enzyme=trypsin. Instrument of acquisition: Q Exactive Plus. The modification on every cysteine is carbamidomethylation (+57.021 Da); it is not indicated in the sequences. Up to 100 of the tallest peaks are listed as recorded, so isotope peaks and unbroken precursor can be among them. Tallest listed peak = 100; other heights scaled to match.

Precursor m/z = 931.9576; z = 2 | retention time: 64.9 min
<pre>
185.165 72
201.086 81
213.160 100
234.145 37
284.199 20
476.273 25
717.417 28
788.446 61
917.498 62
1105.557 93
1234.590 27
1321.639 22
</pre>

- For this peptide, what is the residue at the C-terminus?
  K = lysine.

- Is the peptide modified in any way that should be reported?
  No, nothing to report.

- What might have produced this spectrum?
  VLAEESEGMEAGLAEISK
Estimated confidence: 0.99

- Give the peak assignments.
  y2 (234.145); y4 (476.273); y7 (717.417); y8 (788.446); y9 (917.498); y11 (1105.557); y12 (1234.590); y13 (1321.639); b2 (213.160); b3 (284.199); a2 (185.165); int(AE) (201.086)

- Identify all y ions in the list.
  y2, y4, y7, y8, y9, y11, y12 and y13.